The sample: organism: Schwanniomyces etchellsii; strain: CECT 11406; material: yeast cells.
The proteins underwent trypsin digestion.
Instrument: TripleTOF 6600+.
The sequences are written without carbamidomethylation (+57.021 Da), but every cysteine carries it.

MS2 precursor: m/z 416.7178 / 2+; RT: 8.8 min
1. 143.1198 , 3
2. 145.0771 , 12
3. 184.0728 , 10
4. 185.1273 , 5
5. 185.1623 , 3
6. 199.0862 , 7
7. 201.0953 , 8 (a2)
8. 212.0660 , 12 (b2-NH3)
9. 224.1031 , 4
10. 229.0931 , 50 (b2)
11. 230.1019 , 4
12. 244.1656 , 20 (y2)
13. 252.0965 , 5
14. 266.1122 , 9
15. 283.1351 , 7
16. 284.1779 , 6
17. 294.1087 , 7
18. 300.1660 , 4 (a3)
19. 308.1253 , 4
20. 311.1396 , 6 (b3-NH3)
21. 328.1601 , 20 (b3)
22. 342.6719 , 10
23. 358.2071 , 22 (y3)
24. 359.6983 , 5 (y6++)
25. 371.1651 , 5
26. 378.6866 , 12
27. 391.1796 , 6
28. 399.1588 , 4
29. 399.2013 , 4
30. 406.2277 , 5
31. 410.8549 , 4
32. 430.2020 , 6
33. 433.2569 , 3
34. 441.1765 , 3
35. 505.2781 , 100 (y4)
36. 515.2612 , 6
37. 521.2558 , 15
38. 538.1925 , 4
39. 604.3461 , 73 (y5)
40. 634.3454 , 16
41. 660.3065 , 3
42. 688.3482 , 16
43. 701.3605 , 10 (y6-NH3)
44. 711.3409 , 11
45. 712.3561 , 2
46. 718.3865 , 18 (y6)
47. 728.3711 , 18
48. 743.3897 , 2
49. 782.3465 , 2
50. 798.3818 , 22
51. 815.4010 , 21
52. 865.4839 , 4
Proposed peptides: {"NNVFNPK": 0.99}
PTMs: none
Precursor mass error: -3.4 ppm
Matched intensity: 55%
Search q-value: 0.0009
Precursor neutral mass: 831.421 Da